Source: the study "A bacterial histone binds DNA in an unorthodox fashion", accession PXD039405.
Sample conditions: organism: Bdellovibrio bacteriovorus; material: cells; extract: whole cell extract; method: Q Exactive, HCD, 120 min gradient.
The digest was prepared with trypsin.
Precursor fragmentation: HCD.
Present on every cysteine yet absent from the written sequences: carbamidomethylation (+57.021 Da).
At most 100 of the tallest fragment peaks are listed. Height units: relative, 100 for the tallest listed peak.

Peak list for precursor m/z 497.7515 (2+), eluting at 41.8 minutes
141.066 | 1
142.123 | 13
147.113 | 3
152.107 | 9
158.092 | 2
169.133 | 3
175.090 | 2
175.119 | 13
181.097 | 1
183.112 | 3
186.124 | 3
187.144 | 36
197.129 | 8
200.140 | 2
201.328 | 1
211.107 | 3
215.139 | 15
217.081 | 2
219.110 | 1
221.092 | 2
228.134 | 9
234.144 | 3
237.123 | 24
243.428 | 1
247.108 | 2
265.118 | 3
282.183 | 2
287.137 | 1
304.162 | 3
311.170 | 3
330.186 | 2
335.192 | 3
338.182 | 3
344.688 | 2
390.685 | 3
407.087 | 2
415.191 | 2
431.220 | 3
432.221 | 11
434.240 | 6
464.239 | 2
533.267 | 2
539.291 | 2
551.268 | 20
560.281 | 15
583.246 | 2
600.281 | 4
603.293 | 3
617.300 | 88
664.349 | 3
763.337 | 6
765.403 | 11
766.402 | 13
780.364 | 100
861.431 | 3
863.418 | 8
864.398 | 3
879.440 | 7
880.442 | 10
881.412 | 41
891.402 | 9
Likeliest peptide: LTYGQQER [0.99]
PTMs: none
Mass error: +0.5 ppm
Share of listed intensity explained: 67%
Bonds covered: 7 of 7
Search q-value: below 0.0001
From protein: ATP-binding protein of ABC transporter (gldA, Q6MP43)
Protein positions: 303-310
Taxon: Bdellovibrio bacteriovorus
Measured neutral mass: 993.488 Da
Order taken from the database: none
Ions assigned: y(1)-NH3 (158.092), y(1) (175.119), a(2) (187.144), b(2)-H2O (197.129), b(2) (215.139), internal YG (221.092), internal TY-CO (237.123), internal TY-H2O (247.108), internal TY (265.118), y(2)-NH3 (287.137), y(2) (304.162), y(6)^2 (390.685), y(3)-NH3 (415.191), y(3) (432.221), y(4) (560.281), y(5) (617.300), y(6)-NH3 (763.337), y(6) (780.364), y(7) (881.412)